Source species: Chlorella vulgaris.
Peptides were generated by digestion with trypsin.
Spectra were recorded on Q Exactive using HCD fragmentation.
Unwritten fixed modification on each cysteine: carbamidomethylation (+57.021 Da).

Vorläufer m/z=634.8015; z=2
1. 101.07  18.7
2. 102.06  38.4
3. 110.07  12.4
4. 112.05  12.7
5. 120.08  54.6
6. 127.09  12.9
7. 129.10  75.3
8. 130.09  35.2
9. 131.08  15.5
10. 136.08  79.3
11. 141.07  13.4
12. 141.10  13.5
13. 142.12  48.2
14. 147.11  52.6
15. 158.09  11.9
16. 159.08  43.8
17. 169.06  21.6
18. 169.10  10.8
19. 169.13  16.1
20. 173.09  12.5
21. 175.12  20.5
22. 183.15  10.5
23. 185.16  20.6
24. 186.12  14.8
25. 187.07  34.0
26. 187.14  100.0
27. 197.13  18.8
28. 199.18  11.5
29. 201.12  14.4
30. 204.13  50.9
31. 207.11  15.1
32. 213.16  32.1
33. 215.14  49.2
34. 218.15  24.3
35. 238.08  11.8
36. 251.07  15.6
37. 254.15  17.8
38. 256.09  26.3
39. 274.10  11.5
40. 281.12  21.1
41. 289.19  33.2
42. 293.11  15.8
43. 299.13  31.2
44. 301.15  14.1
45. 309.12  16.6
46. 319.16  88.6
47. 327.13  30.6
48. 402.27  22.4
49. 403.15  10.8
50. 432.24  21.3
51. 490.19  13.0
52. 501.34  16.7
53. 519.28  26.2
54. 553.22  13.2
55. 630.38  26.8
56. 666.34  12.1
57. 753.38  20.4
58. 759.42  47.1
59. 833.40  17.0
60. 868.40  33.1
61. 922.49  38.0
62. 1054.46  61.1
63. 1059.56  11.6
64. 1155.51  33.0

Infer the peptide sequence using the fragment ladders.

Precursor at m/z 634.8015 and 2+, hence neutral mass 1267.588 Da.

Take water plus a proton (19.018) as the start and read the y series from the C-terminus:
y1 147.11: +128.09 = K
y2 204.13: +57.02 = G
y3 319.16: +115.03 = maybe D
y4 432.24: +113.08 = L/I
y5 519.28: +87.04 = S
y6 666.34: +147.06 = F
y7 753.38: +87.04 = S
y8 868.40: +115.02 = D
y ion 1054.46: +186.06 = a mass that would fit W, or A + D, or E + G
y ion 1155.51: +101.05 = T
Subtract the last y ion from the whole peptide (MH+): 113.09 = L/I

So far the sequence reads LT<186.06>DSFSL<115.03>GK, with masses in place of the unread parts. I and L are not distinguished.

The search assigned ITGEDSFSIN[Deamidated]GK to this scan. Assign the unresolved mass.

Gap 186.06 -> GE (186.064)
Gap 115.03 -> N[Deamidated] (115.027)
The whole peptide comes to 1267.593 Da, against 1267.588 measured.

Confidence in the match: 99%
Explained peaks:
| m/z | ion |
|---|---|
| 187.14 | a_2 |
| 319.16 | y_3 |
| 129.10 | y_1-H2O |
| 1054.46 | y_10 |
| 120.08 | immonium F |
| 147.11 | y_1 |
| 204.13 | y_2 |
| 215.14 | b_2 |
| 102.06 | immonium E |
| 130.09 | y_1-NH3 |
| 868.40 | y_8 |
| 1155.51 | y_11 |
| 519.28 | y_5 |
| 432.24 | y_4 |
| 753.38 | y_7 |
| 197.13 | b_2-H2O |
| 254.15 | b_3-H2O |
| 186.12 | y_2-H2O |
| 301.15 | y_3-H2O |
| 666.34 | y_6 |
| 403.15 | internal TGED |